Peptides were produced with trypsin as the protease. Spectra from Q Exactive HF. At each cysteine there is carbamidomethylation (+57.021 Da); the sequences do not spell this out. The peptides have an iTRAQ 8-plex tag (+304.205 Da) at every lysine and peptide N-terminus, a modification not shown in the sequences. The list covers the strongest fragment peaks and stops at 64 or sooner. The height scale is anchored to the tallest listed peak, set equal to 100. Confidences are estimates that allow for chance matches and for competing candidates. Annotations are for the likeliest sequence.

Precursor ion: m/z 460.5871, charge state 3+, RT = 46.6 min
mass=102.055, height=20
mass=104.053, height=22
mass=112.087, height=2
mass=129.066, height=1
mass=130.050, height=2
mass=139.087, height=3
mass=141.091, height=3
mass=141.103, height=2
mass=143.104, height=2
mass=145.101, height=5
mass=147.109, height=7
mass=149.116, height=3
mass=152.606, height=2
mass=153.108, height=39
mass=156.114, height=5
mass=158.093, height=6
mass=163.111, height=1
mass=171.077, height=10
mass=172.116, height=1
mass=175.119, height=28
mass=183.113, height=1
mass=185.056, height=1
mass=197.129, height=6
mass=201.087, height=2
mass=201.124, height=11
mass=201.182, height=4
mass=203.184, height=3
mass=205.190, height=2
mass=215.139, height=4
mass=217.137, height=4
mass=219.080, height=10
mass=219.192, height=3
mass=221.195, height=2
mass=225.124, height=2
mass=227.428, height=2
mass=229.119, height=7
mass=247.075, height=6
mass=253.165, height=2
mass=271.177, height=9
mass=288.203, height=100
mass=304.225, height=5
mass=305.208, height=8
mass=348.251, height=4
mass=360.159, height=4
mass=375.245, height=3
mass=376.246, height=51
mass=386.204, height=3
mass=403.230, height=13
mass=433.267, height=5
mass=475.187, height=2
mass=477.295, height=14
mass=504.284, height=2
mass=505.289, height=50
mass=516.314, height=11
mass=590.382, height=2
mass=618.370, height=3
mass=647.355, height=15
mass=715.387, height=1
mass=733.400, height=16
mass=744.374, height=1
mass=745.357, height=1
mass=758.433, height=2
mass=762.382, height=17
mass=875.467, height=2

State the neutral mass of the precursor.
By the relation M = (m/z − 1.00728) × 3, M is 1378.739 Da.

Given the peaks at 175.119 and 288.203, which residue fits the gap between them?
They sit 113.084 apart, and that matches leucine or isoleucine (L/I) (residue mass 113.084).

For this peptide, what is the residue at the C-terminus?
R, arginine.

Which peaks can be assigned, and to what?
- y1+, 175.119
- y2+, 288.203
- y3+, 403.230
- y4+, 516.314
- y5+, 647.355
- y6+, 762.382
- y7+, 875.467
- b1+, 376.246
- b2+, 505.289
- b4+, 733.400
- y1-NH3+, 158.093
- y2-NH3+, 271.177
- y3-NH3+, 386.204
- y6-H2O+, 744.374
- y6-NH3+, 745.357
- b4-H2O+, 715.387
- a1+, 348.251
- a2+, 477.295
- a3+, 590.382
- int ID-CO, 201.124
- int DM-CO, 219.080
- int ID, 229.119
- int DM, 247.075
- int IDM, 360.159
- int DMLD, 475.187
- imm. E, 102.055
- imm. M, 104.053
- imm. R-NH3, 112.087

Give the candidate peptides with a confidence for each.
AEIDMLDIR
Posterior probability: 0.99
Other candidates: none found

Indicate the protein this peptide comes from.
Annexin (A0A8C2NUZ1), residues 278 to 286; the same sequence is also encoded elsewhere (other genes: 2).